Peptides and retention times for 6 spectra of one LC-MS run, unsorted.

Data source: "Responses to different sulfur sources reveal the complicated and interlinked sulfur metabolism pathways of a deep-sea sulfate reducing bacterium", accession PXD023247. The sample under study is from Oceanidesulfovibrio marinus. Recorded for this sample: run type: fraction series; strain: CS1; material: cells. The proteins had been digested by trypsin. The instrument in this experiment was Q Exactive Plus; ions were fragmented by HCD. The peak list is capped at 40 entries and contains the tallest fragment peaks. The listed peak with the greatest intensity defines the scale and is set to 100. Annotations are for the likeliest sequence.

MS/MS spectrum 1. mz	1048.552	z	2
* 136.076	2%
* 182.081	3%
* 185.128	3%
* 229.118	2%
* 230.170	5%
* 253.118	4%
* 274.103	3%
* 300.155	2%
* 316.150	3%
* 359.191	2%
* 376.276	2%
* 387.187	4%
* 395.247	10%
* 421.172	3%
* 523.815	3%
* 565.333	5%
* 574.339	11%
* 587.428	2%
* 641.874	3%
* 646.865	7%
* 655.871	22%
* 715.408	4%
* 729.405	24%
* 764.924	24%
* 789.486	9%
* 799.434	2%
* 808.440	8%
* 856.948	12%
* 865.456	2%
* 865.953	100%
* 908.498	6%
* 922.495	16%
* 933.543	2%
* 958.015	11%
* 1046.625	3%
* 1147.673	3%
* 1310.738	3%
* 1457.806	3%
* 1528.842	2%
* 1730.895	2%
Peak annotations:
m/z 182.08: y1
m/z 253.12: y2
m/z 587.43: b1
m/z 789.49: b3
m/z 933.54: b5
m/z 1046.63: b6
m/z 1147.67: b7
m/z 574.34: b7++
m/z 1310.74: b8
m/z 655.87: b8++
m/z 1457.81: b9
m/z 729.41: b9++
m/z 1528.84: b10
m/z 764.92: b10++
m/z 808.44: b11++
m/z 1730.90: b12
m/z 865.95: b12++
m/z 922.50: b13++
m/z 958.02: b14++
m/z 565.33: b7-H2O++
m/z 646.87: b8-H2O++
m/z 799.43: b11-H2O++
m/z 856.95: b12-H2O++
m/z 185.13: int IA
m/z 229.12: int DI
m/z 274.10: int ASD
m/z 300.16: int DIA
m/z 316.15: int SDI
m/z 359.19: int GSLT
m/z 387.19: int ASDI
m/z 421.17: int FASD
m/z 136.08: Y immonium
m/z 230.17: cleaved tag
Interpretation: (tmt)-K(tmt)SDGSLTYFASDIAY (99%)
RT (min): 46.0

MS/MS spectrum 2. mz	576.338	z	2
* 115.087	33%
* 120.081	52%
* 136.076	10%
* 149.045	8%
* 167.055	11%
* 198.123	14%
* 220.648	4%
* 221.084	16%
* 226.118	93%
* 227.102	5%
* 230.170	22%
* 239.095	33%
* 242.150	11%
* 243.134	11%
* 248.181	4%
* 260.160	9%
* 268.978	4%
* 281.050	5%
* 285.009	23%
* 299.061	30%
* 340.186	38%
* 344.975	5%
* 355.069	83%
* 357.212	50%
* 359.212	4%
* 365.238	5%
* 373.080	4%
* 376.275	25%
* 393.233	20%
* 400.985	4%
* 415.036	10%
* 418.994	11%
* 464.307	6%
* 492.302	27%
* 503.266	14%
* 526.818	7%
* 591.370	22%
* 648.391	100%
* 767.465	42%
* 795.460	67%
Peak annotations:
m/z 260.16: y2
m/z 357.21: y3
m/z 393.23: b1
m/z 492.30: b2
m/z 591.37: b3
m/z 648.39: b4
m/z 795.46: b5
m/z 242.15: y2-H2O
m/z 243.13: y2-NH3
m/z 340.19: y3-NH3
m/z 365.24: a1
m/z 464.31: a2
m/z 767.47: a5
m/z 198.12: int PQ-CO
m/z 226.12: int PQ
m/z 120.08: F immonium
m/z 136.08: Y immonium
m/z 230.17: cleaved tag
Interpretation: (tmt)-YVVGFPQL (99%)
RT (min): 55.9

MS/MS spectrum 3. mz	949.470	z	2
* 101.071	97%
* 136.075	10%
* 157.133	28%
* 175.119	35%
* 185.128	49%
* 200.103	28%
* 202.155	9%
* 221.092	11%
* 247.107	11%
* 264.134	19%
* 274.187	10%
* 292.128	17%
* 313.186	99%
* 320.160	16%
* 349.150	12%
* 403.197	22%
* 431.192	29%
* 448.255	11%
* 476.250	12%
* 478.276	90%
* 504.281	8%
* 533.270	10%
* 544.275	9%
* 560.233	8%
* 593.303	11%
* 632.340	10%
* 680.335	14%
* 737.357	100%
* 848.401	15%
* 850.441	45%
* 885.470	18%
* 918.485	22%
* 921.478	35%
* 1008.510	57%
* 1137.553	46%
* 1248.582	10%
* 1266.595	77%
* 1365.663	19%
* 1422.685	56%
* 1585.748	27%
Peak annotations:
m/z 175.12: y1
m/z 274.19: y2
m/z 478.28: y4
m/z 593.30: y5
m/z 680.34: y6
m/z 737.36: y7
m/z 850.44: y8
m/z 921.48: y9
m/z 1008.51: y10
m/z 1137.55: y11
m/z 1266.60: y12
m/z 1365.66: y13
m/z 1422.69: y14
m/z 1585.75: y15
m/z 185.13: b2
m/z 313.19: b3
m/z 476.25: b4
m/z 533.27: b5
m/z 632.34: b6
m/z 1248.58: y12-H2O
m/z 848.40: y16-H2O++
m/z 157.13: a2
m/z 448.26: a4
m/z 200.10: int AQ
m/z 221.09: int YG
m/z 264.13: int QY-CO
m/z 292.13: int QY
m/z 320.16: int YGV
m/z 349.15: int QYG
m/z 101.07: Q immonium
m/z 136.08: Y immonium
Interpretation: LAQYGVEESAIGSDGFVR (99%)
RT (min): 33.9

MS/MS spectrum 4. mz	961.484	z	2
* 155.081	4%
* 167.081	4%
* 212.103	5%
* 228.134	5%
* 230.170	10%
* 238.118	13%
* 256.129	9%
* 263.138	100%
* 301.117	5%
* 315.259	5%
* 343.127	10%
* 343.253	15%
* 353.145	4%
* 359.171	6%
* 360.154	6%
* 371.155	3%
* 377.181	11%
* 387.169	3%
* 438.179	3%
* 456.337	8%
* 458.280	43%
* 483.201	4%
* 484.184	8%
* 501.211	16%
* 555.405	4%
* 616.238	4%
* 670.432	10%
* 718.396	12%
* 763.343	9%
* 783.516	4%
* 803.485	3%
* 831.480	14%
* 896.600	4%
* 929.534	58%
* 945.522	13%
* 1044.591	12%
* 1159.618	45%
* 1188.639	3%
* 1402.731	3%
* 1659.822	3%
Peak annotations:
m/z 263.14: y2
m/z 377.18: y3
m/z 763.34: y7
m/z 343.25: b1
m/z 458.28: b2
m/z 718.40: b4
m/z 831.48: b5
m/z 945.52: b6
m/z 1044.59: b7
m/z 1159.62: b8
m/z 1659.82: b13
m/z 359.17: y3-H2O
m/z 360.15: y3-NH3
m/z 315.26: a1
m/z 803.49: a5
m/z 155.08: int PG
m/z 212.10: int NP
m/z 228.13: int IN
m/z 238.12: int PGT-H2O
m/z 256.13: int PGT
m/z 371.16: int DPGT
m/z 387.17: int PGTM
m/z 501.21: int PGTMN
m/z 230.17: cleaved tag
Interpretation: (tmt)-LDPYINVDPGTMNPF (99%)
RT (min): 57.1

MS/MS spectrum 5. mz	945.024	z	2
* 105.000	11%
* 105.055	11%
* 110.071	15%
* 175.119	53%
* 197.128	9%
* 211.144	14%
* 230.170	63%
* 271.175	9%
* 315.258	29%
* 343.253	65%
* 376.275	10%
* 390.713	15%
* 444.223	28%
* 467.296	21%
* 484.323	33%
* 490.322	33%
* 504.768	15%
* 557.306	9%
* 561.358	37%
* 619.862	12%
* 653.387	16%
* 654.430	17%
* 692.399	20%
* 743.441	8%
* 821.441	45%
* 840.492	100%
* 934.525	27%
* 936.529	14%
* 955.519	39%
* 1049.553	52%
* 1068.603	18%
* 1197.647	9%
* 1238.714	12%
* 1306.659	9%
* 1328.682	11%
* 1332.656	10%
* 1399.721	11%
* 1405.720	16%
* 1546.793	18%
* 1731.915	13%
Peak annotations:
m/z 175.12: y1
m/z 484.32: y4
m/z 654.43: y6
m/z 840.49: y8
m/z 955.52: y9
m/z 1068.60: y10
m/z 1197.65: y11
m/z 1328.68: y12
m/z 1399.72: y13
m/z 1546.79: y14
m/z 343.25: b1
m/z 490.32: b2
m/z 561.36: b3
m/z 692.40: b4
m/z 821.44: b5
m/z 934.53: b6
m/z 1049.55: b7
m/z 1306.66: b10
m/z 1405.72: b11
m/z 467.30: y4-NH3
m/z 315.26: a1
m/z 197.13: int VP
m/z 211.14: int PL
m/z 230.17: cleaved tag
Interpretation: (tmt)-LFAMEIN(deam)GEAVPLVR (99%)
RT (min): 56.0

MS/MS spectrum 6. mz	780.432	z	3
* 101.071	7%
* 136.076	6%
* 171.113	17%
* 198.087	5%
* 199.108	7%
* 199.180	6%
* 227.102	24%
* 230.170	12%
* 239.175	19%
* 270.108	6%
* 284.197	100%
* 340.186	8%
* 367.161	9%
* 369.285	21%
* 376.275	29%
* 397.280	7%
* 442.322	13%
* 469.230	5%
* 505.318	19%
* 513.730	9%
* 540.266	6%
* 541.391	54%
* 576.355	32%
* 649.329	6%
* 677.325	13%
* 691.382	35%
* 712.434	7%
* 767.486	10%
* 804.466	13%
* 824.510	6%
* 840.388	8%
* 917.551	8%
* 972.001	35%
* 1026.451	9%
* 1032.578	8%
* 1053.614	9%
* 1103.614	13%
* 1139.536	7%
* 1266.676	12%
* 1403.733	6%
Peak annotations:
m/z 376.28: y1
m/z 505.32: y2
m/z 576.36: y3
m/z 691.38: y4
m/z 804.47: y5
m/z 917.55: y6
m/z 1032.58: y7
m/z 1103.61: y8
m/z 1266.68: y9
m/z 1403.73: y10
m/z 972.00: y15++
m/z 171.11: b2
m/z 284.20: b3
m/z 397.28: b4
m/z 369.29: a4
m/z 199.11: int PE-CO
m/z 227.10: int PE
m/z 340.19: int LPE
m/z 469.23: int PEIE
m/z 540.27: int PEIEA
m/z 677.33: int PEIEAH
m/z 136.08: Y immonium
m/z 230.17: cleaved tag
Interpretation: LGLLPEIEAHYADLLDAEK(tmt) (99%)
RT (min): 55.5